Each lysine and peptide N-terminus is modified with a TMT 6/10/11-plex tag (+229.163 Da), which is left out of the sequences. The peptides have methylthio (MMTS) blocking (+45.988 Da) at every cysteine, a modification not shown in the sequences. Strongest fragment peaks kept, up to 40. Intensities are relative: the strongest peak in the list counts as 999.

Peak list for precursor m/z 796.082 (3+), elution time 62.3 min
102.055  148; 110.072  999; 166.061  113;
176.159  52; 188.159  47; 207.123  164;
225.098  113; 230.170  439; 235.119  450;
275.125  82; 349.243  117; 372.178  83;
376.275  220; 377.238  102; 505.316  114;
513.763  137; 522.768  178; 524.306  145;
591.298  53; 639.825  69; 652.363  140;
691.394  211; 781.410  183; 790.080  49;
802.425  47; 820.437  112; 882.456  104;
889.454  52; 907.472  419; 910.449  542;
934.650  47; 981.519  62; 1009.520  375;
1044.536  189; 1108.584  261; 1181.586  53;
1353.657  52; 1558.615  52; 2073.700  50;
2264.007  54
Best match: FFQEEVVPHHSEWEK
Assignment confidence: confident
Modified residues: only the fixed ones
Formula: C106[13C]8H162N24[15N]2O30
Calculated mass: 2385.2159 Da
Share of listed intensity explained: 93%
Backbone bonds with an ion: 14 of 14
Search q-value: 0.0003
Observed mass: 2385.224 Da
Peak annotations: imm E at 102.055, imm H at 110.072, internal PH-CO at 207.123, internal HS at 225.098, whole tag at 230.170, internal PH at 235.119, internal HH at 275.125, a1 at 349.243, internal PHH at 372.178, y1 at 376.275, b1 at 377.238, y2 at 505.316, y6-H2O++ at 513.763, y6++ at 522.768, b2 at 524.306, y7++ at 591.298, y8++ at 639.825, b3 at 652.363, y3 at 691.394, b4 at 781.410, parent-H2O+++ at 790.080, y4-H2O at 802.425, y4 at 820.437, a5 at 882.456, y5-H2O at 889.454, y5 at 907.472, b5 at 910.449, a6 at 981.519, b6 at 1009.520, y6 at 1044.536, b7 at 1108.584, y7 at 1181.586

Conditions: The material is from Oryctolagus cuniculus. LV myocardium lysed in SDC/urea, TCEP/MMTS, acetone precipitation, Lys-C/trypsin digestion, TMT 10-plex labelling and pooling, high-pH reversed-phase fractionation, microflow (HALO C18, 1 mm) or nanoflow LC on Q Exactive Plus, positive mode MS2. Experimental condition: strain: New Zealand White; material: left ventricular myocardium; tmt channels: daunorubicin-treated and saline control, 3 animals each. The digesting enzyme was trypsin. Method used for fragmentation: HCD.